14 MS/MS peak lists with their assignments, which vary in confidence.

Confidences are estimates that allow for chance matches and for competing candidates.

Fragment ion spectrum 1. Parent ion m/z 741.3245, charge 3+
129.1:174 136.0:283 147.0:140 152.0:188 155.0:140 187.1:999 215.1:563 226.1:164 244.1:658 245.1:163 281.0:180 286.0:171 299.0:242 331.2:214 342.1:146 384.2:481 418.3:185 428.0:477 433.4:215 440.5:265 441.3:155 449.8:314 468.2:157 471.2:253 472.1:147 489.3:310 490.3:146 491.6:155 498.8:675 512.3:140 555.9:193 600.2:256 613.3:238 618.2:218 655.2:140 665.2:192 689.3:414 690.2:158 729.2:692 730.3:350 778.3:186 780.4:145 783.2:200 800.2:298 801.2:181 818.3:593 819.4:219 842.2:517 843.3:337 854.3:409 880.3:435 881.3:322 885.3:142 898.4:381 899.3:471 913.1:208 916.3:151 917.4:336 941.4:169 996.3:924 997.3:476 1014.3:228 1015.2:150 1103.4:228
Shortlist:
#1 DVAPPM[Oxidation]EEEIVPGNDTT[Phospho]SPK - 55%
#2 DVAPPM[Oxidation]EEEIVPGNDTTS[Phospho]PK - 20%
#3 DVAPPM[Oxidation]EEEIVPGNDT[Phospho]TSPK - 20%
The fragments leave the site open.
Protein match: Microtubule-associated protein 4 (Map4, P27546); Measured neutral mass: 2220.952 Da
Fragment assignments, assuming the first: y1 at 147.0 | y2 at 244.1 | y3 at 331.2 | y4 at 512.3 | y5 at 613.3 | y7 at 842.2 | y8 at 899.3 | y9 at 996.3 | y9^2 at 498.8 | b2 at 215.1 | b3 at 286.0 | b8 at 885.3 | b9 at 1014.3 | y1-H2O at 129.1 | y2-H2O at 226.1 | y9-H3PO4 at 898.4 | b18-H3PO4^2 at 941.4 | a2 at 187.1 | y7 13C at 843.3 | y9 13C at 997.3 | b9 13C at 1015.2

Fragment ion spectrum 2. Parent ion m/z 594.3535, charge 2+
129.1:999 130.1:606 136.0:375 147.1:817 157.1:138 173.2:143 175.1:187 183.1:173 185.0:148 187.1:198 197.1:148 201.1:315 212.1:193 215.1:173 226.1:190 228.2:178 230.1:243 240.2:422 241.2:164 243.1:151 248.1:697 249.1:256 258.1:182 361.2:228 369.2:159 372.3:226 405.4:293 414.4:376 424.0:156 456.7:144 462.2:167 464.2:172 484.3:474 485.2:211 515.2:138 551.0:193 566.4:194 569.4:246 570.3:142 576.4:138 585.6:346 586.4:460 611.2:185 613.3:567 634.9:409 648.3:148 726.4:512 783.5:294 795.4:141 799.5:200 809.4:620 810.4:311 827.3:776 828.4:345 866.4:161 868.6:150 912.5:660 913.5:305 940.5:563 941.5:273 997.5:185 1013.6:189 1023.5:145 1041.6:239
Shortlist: no peptide assigned
Measured neutral mass: 1186.692 Da

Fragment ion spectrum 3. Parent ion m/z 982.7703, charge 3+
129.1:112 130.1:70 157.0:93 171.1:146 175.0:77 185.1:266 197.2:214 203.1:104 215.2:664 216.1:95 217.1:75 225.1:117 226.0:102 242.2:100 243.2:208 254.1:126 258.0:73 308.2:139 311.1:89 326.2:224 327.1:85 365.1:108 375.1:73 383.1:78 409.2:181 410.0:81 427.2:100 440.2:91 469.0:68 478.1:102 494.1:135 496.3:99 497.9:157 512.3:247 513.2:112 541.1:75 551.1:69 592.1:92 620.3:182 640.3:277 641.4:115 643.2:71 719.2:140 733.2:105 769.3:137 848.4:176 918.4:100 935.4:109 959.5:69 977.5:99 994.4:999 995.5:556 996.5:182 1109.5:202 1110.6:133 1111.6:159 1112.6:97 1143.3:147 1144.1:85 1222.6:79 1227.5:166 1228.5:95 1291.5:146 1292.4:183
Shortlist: unassigned
Measured neutral mass: 2945.289 Da

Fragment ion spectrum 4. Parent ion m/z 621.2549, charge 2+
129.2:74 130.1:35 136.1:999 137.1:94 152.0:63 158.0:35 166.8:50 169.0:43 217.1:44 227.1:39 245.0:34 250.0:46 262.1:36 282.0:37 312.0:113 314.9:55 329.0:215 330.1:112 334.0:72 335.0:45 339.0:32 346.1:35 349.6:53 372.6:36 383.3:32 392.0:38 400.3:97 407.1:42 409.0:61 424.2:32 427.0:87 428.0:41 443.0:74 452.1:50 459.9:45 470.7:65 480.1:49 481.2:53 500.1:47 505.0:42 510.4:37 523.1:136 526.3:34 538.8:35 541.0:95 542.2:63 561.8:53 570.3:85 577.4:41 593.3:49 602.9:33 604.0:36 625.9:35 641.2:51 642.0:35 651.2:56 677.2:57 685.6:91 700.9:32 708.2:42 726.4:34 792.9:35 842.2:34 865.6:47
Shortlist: not identified
Measured neutral mass: 1240.495 Da

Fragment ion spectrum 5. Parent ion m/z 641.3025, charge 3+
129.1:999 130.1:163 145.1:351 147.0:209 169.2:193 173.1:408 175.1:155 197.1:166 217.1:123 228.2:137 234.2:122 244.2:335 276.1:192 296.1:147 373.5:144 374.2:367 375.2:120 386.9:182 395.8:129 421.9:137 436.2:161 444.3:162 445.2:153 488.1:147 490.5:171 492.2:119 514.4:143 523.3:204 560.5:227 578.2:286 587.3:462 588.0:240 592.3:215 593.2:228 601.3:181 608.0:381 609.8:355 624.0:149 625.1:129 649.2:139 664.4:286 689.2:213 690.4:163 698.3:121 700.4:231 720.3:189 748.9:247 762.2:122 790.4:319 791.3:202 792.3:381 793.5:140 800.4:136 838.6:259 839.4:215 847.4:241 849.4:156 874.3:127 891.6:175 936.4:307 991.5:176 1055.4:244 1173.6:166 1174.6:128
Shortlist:
#1 M[Oxidation]RPSSNTPVSEAAAASDSK - 99%
Molecular formula: C76H128N24O32S; Cleavages seen: 13 of 18; Protein match: Zinc finger protein 609 (Znf609, Q8BZ47); Measured neutral mass: 1920.886 Da
Fragment assignments: y1 at 147.0 | y2 at 234.2 | y3^2 at 175.1 | y4 at 436.2 | y6 at 578.2 | y7 at 649.2 | y8 at 720.3 | y9 at 849.4 | y10 at 936.4 | b4 at 488.1 | b6 at 689.2 | b7 at 790.4 | b7^2 at 395.8 | b8^2 at 444.3 | y1-H2O at 129.1 | y2-NH3 at 217.1 | b10-H2O at 1055.4 | a2 at 276.1 | b7 13C at 791.3

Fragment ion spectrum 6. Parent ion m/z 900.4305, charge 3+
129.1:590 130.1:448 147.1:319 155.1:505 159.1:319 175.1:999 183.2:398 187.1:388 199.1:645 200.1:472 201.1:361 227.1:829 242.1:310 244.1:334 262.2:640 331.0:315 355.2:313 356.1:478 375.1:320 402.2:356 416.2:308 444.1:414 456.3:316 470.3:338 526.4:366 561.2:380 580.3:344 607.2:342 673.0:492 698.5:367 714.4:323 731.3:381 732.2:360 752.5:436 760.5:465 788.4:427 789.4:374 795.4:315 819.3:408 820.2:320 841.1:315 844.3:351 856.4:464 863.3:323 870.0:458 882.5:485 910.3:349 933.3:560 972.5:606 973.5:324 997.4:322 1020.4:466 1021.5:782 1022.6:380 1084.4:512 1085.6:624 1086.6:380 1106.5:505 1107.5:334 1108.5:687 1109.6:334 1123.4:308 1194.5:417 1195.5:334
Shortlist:
#1 KVVEGM[Oxidation]QLALPEESSSSDSM[Oxidation]WLSR as its M+1 isotope - 99%
Molecular formula: C113H184N30O42S2; Cleavages seen: 10 of 23; Protein match: Cohesin subunit SA-2 (Stag2, O35638); Measured neutral mass: 2698.270 Da (M+1 peak)
Fragment assignments: y1 at 175.1 | y2 at 262.2 | y4 at 561.2 | y6 at 795.4 | y8 at 997.4 | y9 at 1084.4 | b4 at 456.3 | b7 at 788.4 | b9 at 972.5 | b10 at 1085.6 | imm W at 159.1 | b9 13C at 973.5 | b10 13C at 1086.6

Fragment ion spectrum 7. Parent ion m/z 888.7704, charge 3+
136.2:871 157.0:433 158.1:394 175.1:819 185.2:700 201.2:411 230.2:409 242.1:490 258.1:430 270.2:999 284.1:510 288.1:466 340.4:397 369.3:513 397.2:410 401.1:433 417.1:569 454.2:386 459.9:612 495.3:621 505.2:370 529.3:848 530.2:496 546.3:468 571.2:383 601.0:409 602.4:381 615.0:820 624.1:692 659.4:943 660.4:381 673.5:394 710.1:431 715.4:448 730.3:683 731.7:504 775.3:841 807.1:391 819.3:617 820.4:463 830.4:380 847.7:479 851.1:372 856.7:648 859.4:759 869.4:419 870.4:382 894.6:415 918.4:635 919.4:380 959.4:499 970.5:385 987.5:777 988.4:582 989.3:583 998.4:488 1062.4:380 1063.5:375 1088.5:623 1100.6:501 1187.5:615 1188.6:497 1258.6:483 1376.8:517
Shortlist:
#1 PSVLGSM[Oxidation]MVASTSAAASLQEALENAGR - 55%
#2 PSVLGSMM[Oxidation]VASTSAAASLQEALENAGR - 45%
The fragments leave the site open.
Protein match: Nuclear pore complex protein Nup155 (Nup155, Q99P88); Measured neutral mass: 2663.289 Da
Fragment assignments, assuming the first: y1 at 175.1 | y4 at 417.1 | y5 at 546.3 | y7 at 730.3 | y8 at 859.4 | y9 at 987.5 | y10 at 1100.6 | y11 at 1187.5 | y12 at 1258.6 | y21^2 at 1062.4 | b2 at 185.2 | b3 at 284.1 | b4 at 397.2 | b5 at 454.2 | b8 at 819.3 | b9 at 918.4 | a2 or y1-H2O at 157.0 | y6 or b14-H2O^2 at 659.4 | y20^2 or b10 at 989.3 | b9 13C at 919.4 | y9 13C at 988.4 | y11 13C at 1188.6

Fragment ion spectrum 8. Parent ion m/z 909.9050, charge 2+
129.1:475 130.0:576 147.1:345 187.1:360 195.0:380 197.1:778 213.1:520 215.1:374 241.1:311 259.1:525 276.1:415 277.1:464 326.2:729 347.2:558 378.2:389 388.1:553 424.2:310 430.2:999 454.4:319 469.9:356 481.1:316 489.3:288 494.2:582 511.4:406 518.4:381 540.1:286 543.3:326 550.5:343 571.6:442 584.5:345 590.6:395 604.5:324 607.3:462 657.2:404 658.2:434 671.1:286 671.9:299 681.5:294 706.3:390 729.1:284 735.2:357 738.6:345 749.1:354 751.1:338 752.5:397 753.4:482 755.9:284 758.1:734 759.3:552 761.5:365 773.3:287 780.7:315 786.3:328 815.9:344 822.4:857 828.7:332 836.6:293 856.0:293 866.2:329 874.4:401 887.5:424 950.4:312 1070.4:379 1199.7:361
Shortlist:
#1 LTEM[Oxidation]ETM[Oxidation]QSQLM[Oxidation]AEK as its M+1 isotope - 99%
Molecular formula: C72H124N18O30S3; Cleavages seen: 9 of 14; Protein match: Myosin-9 (Myh9, Q8VDD5); Measured neutral mass: 1817.795 Da (M+1 peak)
Fragment assignments: y1 at 147.1 | y2 at 276.1 | y3 at 347.2 | y4 at 494.2 | y5 at 607.3 | y6 at 735.2 | y7 at 822.4 | y8 at 950.4 | b2 at 215.1 | y12-H2O^2 at 729.1 | b2-H2O at 197.1 | a2 at 187.1

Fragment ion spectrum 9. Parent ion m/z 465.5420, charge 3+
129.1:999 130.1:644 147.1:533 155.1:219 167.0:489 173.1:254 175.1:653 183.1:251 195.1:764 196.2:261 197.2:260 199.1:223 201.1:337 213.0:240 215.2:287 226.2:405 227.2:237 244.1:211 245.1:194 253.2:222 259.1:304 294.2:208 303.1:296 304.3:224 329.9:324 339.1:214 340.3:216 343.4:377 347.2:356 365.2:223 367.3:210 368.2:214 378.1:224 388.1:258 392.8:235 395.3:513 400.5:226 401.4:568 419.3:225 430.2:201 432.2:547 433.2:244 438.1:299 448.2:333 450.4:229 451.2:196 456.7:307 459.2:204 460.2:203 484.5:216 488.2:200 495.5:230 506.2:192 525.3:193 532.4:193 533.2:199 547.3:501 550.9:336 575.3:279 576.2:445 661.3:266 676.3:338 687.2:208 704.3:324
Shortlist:
#1 EM[Oxidation]EAELEDERK - 90%
#2 ENT[Phospho]HVQQLAM[Oxidation]K - 5%
More than one sequence is compatible with the scan.
Molecular formula: C55H91N15O25S; Cleavages seen: 7 of 10; Measured neutral mass: 1393.604 Da
Fragment assignments, assuming the first: y1 at 147.1 | y2 at 303.1 | y3 at 432.2 | y4 at 547.3 | y5 at 676.3 | y5^2 at 339.1 | y5^3 at 226.2 | y6^2 at 395.3 | y8^2 at 495.5 | y1-H2O at 129.1 | b2-H2O at 259.1 | b3-H2O at 388.1 | b4-H2O at 459.2 | a3 at 378.1

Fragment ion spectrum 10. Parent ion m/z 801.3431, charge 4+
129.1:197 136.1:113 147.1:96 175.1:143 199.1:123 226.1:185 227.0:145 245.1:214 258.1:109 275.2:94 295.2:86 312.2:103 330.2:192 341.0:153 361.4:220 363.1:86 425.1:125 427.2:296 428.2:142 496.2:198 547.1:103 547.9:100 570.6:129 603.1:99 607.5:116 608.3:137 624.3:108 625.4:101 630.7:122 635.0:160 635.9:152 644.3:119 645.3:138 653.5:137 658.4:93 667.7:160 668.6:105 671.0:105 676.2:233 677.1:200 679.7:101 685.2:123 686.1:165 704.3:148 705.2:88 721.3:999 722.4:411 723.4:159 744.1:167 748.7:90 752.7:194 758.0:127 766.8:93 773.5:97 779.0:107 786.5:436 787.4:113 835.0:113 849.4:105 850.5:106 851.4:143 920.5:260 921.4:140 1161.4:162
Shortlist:
#1 EDSSGM[Oxidation]HHENQTYPPYS[Phospho]PQAQPQAIHR as its M+1 isotope - 75%
#2 EDSSGM[Oxidation]HHENQTYPPY[Phospho]SPQAQPQAIHR as its M+1 isotope - 20%
The fragments leave the site open.
Protein match: Tight junction protein 1 (Tjp1, P39447); Measured neutral mass: 3201.343 Da (M+1 peak)
Fragment assignments, assuming the first: y1 at 175.1 | y2 at 312.2 | y3 at 425.1 | y4 at 496.2 | y5 at 624.3 | y6 at 721.3 | y6^2 at 361.4 | y7 at 849.4 | y8 at 920.5 | b2 at 245.1 | b12^2 at 685.2 | b13^2 at 766.8 | y6-NH3 at 704.3 | y14-H3PO4^2 or y13^2 at 786.5 | imm Y at 136.1 | y6-NH3 13C at 705.2 | y6 13C at 722.4 | y8 13C at 921.4

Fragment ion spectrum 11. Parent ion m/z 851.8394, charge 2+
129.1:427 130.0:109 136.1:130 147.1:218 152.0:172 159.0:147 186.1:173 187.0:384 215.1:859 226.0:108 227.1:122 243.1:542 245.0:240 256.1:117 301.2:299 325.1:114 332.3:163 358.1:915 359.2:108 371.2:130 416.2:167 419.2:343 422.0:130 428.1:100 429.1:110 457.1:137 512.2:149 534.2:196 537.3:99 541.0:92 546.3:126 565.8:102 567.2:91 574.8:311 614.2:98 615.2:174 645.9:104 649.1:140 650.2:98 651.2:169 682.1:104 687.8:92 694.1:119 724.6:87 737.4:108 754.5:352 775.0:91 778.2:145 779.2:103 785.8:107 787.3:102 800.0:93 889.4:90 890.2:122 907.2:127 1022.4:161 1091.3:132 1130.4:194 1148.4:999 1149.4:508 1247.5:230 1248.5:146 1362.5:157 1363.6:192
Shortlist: unknown
Measured neutral mass: 1701.664 Da

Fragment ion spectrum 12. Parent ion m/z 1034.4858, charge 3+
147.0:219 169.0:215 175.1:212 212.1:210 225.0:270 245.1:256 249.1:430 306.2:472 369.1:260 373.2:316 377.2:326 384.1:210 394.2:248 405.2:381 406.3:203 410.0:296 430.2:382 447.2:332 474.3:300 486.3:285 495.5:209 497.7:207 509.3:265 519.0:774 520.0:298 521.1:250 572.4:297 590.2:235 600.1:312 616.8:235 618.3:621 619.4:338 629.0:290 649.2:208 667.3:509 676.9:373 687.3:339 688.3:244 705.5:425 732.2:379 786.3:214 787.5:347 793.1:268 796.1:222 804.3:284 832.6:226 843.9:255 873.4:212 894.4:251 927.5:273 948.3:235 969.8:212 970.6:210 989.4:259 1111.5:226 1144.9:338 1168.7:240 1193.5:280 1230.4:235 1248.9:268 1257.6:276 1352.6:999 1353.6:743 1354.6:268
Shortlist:
#1 [Gln->pyro-Glu]-QHGVNVSVNASATPFQQPSGYGSHGYNTGR as its M+1 isotope - 95%
Molecular formula: C133H194N42O45; Cleavages seen: 12 of 29; Measured neutral mass: 3100.436 Da (M+1 peak)
Fragment assignments: y1 at 175.1 | y4 at 447.2 | y6 at 667.3 | y7 at 804.3 | y9 at 948.3 | y10 at 1111.5 | y13 at 1352.6 | y13^2 at 676.9 | b2 at 249.1 | b3 at 306.2 | b4 at 405.2 | b6 at 618.3 | b10 at 989.4 | b10^2 at 495.5 | y4-NH3 at 430.2 | y8-H2O at 873.4 | a4 at 377.2 | y7-H2O or b8-H2O at 786.3 | y13 13C at 1353.6

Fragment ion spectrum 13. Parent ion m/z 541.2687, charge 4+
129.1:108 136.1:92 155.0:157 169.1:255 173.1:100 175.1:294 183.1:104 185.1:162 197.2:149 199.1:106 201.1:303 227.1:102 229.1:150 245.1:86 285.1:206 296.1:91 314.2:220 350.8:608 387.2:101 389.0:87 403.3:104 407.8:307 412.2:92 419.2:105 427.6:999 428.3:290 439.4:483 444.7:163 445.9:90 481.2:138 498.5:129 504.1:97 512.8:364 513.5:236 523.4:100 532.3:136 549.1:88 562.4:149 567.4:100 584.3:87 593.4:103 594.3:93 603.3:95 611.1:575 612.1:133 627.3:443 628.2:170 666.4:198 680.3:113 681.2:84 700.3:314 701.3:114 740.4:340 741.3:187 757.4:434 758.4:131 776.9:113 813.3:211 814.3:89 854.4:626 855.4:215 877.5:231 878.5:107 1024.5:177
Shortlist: no reliable match
Measured neutral mass: 2161.046 Da

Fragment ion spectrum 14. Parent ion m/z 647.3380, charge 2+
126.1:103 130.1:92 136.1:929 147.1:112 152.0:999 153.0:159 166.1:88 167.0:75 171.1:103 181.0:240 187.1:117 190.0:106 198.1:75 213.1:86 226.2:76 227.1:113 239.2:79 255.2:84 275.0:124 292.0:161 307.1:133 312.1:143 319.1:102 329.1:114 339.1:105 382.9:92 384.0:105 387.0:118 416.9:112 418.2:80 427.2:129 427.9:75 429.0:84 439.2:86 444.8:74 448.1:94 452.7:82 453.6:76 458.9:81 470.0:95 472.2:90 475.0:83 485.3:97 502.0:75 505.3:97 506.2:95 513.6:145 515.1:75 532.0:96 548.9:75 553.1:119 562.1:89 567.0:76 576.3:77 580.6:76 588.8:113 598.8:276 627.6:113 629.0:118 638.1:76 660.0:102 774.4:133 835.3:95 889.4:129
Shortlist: unassigned
Measured neutral mass: 1292.661 Da

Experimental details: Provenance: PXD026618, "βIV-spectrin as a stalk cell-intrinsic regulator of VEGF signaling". Taxonomy: Mus musculus. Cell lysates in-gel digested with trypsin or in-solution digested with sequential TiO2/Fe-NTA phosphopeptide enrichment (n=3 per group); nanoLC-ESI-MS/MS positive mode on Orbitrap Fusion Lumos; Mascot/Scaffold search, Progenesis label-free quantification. Mass spectrometer: Orbitrap Fusion Lumos. The fragment scans are low resolution (about ±0.5 m/z).